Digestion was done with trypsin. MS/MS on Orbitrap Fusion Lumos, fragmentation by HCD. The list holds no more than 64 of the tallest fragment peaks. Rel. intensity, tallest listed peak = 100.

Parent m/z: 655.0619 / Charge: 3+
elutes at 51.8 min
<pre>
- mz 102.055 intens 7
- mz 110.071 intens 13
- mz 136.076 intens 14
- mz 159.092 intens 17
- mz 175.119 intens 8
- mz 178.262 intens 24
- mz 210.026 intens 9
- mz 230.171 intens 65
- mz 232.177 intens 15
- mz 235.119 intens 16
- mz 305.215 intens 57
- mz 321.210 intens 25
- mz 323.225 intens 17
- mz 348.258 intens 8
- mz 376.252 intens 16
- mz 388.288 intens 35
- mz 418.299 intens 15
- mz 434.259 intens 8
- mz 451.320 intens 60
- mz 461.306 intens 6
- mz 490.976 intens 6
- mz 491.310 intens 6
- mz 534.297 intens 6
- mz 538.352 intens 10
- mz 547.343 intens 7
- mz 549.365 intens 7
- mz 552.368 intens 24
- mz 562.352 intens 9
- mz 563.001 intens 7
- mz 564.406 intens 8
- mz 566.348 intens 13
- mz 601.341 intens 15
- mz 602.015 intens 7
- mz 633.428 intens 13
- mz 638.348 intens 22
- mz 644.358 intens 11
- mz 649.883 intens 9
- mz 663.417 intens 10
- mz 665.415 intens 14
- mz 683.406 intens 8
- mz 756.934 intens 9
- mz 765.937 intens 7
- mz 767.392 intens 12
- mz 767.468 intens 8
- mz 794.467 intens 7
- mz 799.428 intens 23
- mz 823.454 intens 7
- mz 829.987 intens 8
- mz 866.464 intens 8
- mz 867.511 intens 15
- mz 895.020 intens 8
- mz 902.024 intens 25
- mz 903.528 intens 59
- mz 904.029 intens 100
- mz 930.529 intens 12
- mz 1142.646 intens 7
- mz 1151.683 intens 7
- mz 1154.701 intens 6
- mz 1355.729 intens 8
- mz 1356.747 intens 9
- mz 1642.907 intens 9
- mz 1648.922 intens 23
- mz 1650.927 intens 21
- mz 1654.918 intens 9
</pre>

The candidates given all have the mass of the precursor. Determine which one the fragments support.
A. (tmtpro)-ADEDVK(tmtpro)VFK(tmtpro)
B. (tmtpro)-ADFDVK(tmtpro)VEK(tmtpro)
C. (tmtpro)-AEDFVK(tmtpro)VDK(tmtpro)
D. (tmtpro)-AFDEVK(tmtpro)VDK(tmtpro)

D, peptide (tmtpro)-AFDEVK(tmtpro)VDK(tmtpro). Totals of matched b and y ions: 5 for A, 6 for B, 10 for C and 12 for D.

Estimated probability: 99%
Fragment annotation: 451.320: y1; 566.348: y2; 665.415: y3; 549.365: y4++; 663.417: y6++; 794.467: y8++; 376.252: b1; 638.348: b3; 767.392: b4; 866.464: b5; 649.883: b6++; 756.934: b8++; 348.258: a1; 102.055: imm(E); 305.215: cleaved tag